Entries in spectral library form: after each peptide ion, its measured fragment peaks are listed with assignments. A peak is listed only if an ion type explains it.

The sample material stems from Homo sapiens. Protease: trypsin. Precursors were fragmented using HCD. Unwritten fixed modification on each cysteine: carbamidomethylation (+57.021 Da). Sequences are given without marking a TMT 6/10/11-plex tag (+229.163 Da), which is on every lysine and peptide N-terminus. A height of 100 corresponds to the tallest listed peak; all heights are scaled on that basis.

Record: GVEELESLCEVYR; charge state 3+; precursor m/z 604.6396
```text
(1055.488 7) "y_8+"
(1037.474 6) "y_8-H2O+"
(973.505 9) "b_7+"
(955.494 14) "b_7-H2O+"
(926.438 30) "y_7+"
(886.471 13) "b_6+"
(839.408 13) "y_6+"
(757.428 25) "b_5+"
(729.438 6) "a_5+"
(726.324 58) "y_5+"
(709.304 4) "y_5-NH3+"
(644.345 100) "b_4+"
(616.351 22) "a_4+"
(566.292 18) "y_4+"
(515.303 38) "b_3+"
(487.306 8) "a_3+"
(437.250 18) "y_3+"
(389.150 8) "CEV internal"
(386.260 20) "b_2+"
(358.265 5) "a_2+"
(338.183 7) "y_2+"
(321.156 10) "y_2-NH3+"
(290.081 12) "CE internal"
(287.191 7) "b_1+"
(230.170 48) "tag ion"
(201.124 9) "SL internal"
(175.119 28) "y_1+"
(173.129 13) "SL-CO internal"
(158.093 4) "y_1-NH3+"
(136.076 28) "Y immonium"
(133.043 10) "C(cam) immonium"
```
Reliability: secure